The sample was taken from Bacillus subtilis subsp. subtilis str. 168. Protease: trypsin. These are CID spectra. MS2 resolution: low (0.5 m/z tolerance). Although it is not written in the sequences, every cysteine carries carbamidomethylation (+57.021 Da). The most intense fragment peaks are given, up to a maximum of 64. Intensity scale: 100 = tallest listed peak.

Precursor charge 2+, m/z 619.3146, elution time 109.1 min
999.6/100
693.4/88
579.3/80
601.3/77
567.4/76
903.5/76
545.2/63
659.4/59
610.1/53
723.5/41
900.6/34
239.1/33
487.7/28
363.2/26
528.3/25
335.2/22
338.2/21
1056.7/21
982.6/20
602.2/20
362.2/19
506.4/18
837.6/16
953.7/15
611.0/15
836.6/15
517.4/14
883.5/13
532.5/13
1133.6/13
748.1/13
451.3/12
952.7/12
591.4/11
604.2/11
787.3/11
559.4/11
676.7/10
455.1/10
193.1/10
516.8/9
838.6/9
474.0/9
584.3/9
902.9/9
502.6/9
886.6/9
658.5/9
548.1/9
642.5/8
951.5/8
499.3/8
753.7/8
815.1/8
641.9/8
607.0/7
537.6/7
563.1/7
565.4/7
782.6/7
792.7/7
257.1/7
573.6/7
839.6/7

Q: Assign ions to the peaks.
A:
ion	m/z
y2 +GY	239.1
y3 +V	338.2
y4 +I	451.3
y5 +Q	579.3
y6 +N	693.4
y8 +PI	903.5
b3 +GYN	335.2
b5 +PI	545.2
b6 +N	659.4
b7 +Q	787.3
b8 +I	900.6
b9 +V	999.6
b10 +G	1056.7
y8-NH3	886.6
b5-NH3	528.3
b8-NH3	883.5
b9-NH3	982.6
a2	193.1
p-H2O^2	610.1

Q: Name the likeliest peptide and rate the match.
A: {"GYNPINQIVGY": "firm"}

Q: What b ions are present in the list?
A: b3, b5, b6, b7, b8, b9 and b10.